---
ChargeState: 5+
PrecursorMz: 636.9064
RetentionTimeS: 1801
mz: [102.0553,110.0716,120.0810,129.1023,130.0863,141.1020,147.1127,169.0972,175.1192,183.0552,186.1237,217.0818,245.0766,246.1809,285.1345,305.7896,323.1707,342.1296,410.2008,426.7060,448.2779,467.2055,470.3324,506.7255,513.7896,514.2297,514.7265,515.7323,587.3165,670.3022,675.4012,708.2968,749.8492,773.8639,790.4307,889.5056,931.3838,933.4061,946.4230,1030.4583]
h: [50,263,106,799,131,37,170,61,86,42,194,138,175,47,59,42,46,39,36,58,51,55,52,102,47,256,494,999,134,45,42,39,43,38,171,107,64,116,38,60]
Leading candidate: GKW(diox)ERPFEVKDTEEEDFHVDQVTTVK (confidence 0.35)
Neutral mass: 3179.496 Da
Fragment assignments: 102.06: immonium E, 110.07: immonium H, 120.08: immonium F, 129.10: y1-H2O, 130.09: y1-NH3, 147.11: y1, 169.10: b2-NH3, 186.12: b2, 246.18: y2, 448.28: y4, 513.79: y9^2, 587.32: y10^2, 675.40: y6, 773.86: y13^2, 790.43: y7, 889.51: y8, 946.42: y16^2

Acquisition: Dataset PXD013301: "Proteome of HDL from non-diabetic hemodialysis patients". Species of origin: Homo sapiens. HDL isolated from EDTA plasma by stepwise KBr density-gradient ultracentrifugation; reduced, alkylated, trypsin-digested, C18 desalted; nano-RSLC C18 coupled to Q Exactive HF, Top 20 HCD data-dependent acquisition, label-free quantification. The sample: material: HDL from plasma; clinical group: healthy control (potential kidney donor). Digestion protease: trypsin.